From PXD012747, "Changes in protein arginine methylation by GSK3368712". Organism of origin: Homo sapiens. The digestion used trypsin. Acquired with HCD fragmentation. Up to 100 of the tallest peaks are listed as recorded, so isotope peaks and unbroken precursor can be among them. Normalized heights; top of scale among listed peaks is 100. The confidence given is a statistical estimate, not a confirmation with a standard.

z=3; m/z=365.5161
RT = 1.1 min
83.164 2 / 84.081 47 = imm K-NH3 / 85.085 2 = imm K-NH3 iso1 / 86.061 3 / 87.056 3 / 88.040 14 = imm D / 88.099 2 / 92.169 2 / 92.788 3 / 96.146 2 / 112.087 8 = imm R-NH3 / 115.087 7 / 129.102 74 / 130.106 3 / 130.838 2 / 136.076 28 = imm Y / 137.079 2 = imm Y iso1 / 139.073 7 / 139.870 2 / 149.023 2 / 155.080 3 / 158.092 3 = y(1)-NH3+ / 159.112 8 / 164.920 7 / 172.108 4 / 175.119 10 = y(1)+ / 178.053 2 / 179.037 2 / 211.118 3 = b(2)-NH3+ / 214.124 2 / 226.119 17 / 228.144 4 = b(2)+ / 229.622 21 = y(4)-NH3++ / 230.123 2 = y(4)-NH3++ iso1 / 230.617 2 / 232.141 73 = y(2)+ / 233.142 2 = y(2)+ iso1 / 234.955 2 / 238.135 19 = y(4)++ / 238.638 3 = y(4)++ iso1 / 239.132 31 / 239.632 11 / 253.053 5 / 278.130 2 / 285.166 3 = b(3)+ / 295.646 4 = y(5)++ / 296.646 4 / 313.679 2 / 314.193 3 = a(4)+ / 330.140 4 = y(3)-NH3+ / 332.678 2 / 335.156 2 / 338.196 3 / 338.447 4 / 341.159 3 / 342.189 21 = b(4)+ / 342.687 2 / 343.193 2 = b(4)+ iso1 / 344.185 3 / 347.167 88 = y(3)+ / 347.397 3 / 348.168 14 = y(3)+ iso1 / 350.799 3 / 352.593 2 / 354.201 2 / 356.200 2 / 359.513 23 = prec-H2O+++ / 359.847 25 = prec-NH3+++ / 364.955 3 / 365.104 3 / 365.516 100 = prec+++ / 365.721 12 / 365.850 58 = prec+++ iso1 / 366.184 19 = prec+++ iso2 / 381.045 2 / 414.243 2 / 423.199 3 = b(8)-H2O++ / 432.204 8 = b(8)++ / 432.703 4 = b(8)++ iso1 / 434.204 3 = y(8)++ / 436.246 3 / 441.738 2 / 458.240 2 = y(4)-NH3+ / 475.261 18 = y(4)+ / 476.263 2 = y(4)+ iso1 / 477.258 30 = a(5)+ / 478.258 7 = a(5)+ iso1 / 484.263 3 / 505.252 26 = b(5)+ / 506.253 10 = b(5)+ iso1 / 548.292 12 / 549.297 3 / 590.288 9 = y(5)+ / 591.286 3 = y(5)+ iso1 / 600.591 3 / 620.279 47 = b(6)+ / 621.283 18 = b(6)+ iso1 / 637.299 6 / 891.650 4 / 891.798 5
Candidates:
1) GR[Methyl]GGYDKDGR, 99%
PTMs: methylation on R2; Formula: C44H71N17O16; Error: +0.0 ppm; Intensity explained: 72%; Cleavages seen: 8 of 9; Observed mass: 1093.526 Da